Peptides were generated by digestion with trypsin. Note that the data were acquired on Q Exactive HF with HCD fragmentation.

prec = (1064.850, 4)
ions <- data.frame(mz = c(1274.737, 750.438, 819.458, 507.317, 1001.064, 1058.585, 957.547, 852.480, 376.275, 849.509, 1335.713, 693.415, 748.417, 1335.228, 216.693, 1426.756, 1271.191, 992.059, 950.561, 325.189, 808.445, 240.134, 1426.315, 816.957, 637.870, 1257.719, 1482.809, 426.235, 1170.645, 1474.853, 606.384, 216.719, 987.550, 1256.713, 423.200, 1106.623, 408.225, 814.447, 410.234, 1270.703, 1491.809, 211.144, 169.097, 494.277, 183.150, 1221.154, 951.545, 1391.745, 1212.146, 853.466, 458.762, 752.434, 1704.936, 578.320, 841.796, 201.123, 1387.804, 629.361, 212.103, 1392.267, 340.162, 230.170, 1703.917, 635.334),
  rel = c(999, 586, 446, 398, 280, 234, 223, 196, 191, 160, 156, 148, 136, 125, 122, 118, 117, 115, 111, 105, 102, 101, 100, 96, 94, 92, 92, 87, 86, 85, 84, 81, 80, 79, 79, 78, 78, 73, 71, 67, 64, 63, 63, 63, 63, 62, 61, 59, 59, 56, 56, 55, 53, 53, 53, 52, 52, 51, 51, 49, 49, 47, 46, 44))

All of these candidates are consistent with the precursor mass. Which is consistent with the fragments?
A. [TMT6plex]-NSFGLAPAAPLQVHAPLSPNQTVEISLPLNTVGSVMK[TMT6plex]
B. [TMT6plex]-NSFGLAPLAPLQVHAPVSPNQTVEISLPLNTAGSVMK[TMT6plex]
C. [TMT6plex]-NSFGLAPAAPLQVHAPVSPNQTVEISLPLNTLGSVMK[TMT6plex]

A

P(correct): 99%
Peak identities: 169.097 -> internal AP; 183.150 -> internal PL-CO; 201.123 -> internal LS; 211.144 -> internal PL; 212.103 -> internal PN; 230.170 -> intact tag; 240.134 -> internal APA; 325.189 -> internal PLN; 340.162 -> internal PNQ; 376.275 -> y1; 426.235 -> internal PLNT; 507.317 -> y2; 578.320 -> b3; 606.384 -> y3; 629.361 -> y10-NH3 2+; 635.334 -> b4; 637.870 -> y10 2+; 693.415 -> y4; 748.417 -> b5; 750.438 -> y5; 808.445 -> b14-NH3 2+; 816.957 -> b14 2+; 819.458 -> b6; 849.509 -> y6; 852.480 -> b15 2+; 950.561 -> y7; 957.547 -> b17 2+; 987.550 -> b8; 992.059 -> b18-H2O 2+; 1001.064 -> b18 2+; 1058.585 -> b9; 1106.623 -> b20 2+; 1170.645 -> b21 2+; 1212.146 -> b22-H2O 2+; 1221.154 -> b22 2+; 1256.713 -> y10-H2O; 1257.719 -> y10-NH3; 1270.703 -> b23 2+; 1274.737 -> y10; 1335.228 -> b24 2+; 1387.804 -> y11; 1391.745 -> b25 2+; 1426.756 -> b26-NH3 2+; 1474.853 -> y12; 1482.809 -> b27-H2O 2+; 1491.809 -> b27 2+; 1703.917 -> b15